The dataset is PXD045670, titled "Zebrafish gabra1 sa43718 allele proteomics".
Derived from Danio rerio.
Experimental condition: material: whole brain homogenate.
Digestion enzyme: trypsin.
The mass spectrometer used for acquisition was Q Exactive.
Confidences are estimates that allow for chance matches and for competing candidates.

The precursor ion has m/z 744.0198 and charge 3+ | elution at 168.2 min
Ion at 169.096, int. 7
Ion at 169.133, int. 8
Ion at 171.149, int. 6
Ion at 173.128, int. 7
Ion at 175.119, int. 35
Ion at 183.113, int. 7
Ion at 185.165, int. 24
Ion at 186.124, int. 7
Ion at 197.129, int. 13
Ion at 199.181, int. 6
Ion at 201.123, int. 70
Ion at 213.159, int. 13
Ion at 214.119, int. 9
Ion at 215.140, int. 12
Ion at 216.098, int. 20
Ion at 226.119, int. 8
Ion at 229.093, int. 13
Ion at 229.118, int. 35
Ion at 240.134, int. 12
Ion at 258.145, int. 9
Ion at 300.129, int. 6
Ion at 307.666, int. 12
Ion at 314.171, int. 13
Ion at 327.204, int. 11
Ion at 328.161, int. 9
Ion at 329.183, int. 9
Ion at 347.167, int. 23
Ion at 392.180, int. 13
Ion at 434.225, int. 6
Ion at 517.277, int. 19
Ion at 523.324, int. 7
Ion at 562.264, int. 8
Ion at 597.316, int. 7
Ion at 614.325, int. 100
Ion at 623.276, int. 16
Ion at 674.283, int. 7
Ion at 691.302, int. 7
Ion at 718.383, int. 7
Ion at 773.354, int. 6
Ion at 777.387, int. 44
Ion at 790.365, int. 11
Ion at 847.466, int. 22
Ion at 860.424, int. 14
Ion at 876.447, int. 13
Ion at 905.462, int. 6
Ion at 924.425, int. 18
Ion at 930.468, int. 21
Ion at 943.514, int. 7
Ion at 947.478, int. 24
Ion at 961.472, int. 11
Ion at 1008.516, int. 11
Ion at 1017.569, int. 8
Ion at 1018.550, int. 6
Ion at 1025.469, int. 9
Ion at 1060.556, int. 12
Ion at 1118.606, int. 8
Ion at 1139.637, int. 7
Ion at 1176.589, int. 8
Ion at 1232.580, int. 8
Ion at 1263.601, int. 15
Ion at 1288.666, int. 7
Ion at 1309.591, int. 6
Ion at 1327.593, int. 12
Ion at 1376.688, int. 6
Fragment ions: 175.12 is y1 +R, 347.17 is y3 +GD, 517.28 is y5 +GI, 614.33 is y6 +P, 307.67 is y6++, 777.39 is y7 +Y, 924.43 is y8 +M(+15.99), 1025.47 is y9 +T, 1327.59 is y13, 229.12 is b2 +DL, 392.18 is b3 +Y, 691.30 is b6 +ANN, 790.37 is b7 +V, 860.42 is y8-CH4SO, 961.47 is y9-CH4SO, 1263.60 is y13-CH4SO, 1309.59 is y13-H2O, 674.28 is b6-NH3, 201.12 is a2, 185.17 is internal-VL-CO, 186.12 is internal-NV-CO, 213.16 is internal-VL, 214.12 is internal-NV, 216.10 is internal-GGT, 229.09 is internal-NN, 240.13 is internal-LSG-H2O, 258.15 is internal-LSG, 300.13 is internal-ANN, 327.20 is internal-NVL, 328.16 is internal-NNV
Call: DLYANNVLSGGTTM(+15.99)YPGIGDR
Posterior probability: 0.99
Mods: oxidation on M14
Calculated mass: 2229.0372 Da
Error: +0.2 ppm
Matched intensity: 64%
Backbone bonds with an ion: 12 of 20
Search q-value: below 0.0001
Stretches of unproven order: D1-L2, A4-N6, S9-T12, G17-I18, G19-D20